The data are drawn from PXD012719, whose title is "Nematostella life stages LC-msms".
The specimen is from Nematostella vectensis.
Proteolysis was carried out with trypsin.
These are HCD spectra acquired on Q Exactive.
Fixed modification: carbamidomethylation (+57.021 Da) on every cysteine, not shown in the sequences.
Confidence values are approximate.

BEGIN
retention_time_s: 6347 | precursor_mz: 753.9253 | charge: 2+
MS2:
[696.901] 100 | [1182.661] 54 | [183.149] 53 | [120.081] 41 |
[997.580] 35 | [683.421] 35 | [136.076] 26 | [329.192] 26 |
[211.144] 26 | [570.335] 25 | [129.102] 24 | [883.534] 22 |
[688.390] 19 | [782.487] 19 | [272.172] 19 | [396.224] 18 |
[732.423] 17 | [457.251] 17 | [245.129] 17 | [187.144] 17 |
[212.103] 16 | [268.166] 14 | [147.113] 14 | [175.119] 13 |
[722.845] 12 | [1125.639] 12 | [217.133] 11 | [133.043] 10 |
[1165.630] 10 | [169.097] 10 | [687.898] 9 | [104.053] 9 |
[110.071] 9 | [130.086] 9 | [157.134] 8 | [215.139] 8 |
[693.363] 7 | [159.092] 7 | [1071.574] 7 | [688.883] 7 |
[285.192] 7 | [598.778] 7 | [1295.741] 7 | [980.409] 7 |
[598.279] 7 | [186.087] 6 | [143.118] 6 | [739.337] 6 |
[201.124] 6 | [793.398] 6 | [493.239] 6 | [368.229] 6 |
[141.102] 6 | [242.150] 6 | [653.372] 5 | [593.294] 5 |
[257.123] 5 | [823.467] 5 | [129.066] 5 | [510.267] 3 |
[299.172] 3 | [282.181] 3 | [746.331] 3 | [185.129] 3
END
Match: [Carbamyl]-APLGQNTVLLQGPR 80%
Peak annotations: y13++ at 696.90 | y11+ at 1182.66 | internal PL-CO at 183.15 | y9+ at 997.58 | y6+ at 683.42 | y3+ at 329.19 | internal PL at 211.14 | y5+ at 570.34 | y8+ at 883.53 | y13-NH3++ at 688.39 | y7+ at 782.49 | y2+ at 272.17 | internal PLGQ at 396.22 | y4+ at 457.25 | b2+ at 212.10 | internal PLG at 268.17 | y1+ at 175.12 | y10+ at 1125.64 | y11-NH3+ at 1165.63 | y13-H2O++ at 687.90 | y12+ at 1295.74 | internal GQ at 186.09 | internal TV at 201.12 | b5-NH3+ at 493.24 | internal LQ at 242.15 | b5+ at 510.27 | internal LGQ at 299.17